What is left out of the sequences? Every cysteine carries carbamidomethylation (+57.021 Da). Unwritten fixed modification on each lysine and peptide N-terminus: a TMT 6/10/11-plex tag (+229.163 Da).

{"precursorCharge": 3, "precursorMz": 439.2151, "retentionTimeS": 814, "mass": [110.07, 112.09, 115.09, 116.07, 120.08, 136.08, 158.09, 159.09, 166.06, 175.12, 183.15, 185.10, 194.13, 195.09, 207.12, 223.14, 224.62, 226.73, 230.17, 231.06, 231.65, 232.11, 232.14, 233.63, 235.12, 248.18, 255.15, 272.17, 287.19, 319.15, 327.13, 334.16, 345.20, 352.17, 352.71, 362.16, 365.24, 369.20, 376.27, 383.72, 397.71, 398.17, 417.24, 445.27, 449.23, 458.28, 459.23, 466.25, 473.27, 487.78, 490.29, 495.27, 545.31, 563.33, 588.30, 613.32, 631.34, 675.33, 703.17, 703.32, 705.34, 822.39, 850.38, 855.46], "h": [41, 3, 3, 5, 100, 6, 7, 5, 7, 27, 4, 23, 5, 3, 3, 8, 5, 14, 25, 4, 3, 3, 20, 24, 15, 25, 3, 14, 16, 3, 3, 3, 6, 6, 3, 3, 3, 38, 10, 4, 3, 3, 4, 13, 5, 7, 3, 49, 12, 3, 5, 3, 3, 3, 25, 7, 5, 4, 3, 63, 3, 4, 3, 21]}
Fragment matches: y1 +R 175.12 | y2 +G 232.14 | y3 +H 369.20 | y3++ 185.10 | y4 +P 466.25 | y4++ 233.63 | y5 +F 613.32 | b1 +G 287.19 | b2 +W 473.27 | b3 +N[Deamidated] 588.30 | b4 +D 703.32 | y1-NH3 158.09 | y3-NH3 352.17 | y4-NH3 449.23 | a2 445.27 | a4 675.33 | internal-HG 195.09 | internal-PH-CO 207.12 | internal-N[Deamidated]D 231.06 | internal-PH 235.12 | immonium H 110.07 | immonium R-NH3 112.09 | immonium F 120.08 | immonium W 159.09 | whole tag 230.17
Likeliest peptide: GWN[Deamidated]DFPHGR 0.99
PTMs: deamidation on N3
Molecular formula: C57[13C]4H83N16[15N]O16
Error: -5.6 ppm
Share of listed intensity explained: 71%
Bonds covered: 8 of 8
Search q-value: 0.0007

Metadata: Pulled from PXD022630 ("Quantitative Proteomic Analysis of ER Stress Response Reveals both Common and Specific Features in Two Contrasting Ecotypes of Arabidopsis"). The analysed material came from Arabidopsis thaliana. Experimental condition: material: whole seedlings. Protein digestion was performed with trypsin. The instrument was Q Exactive, and the fragmentation method was HCD.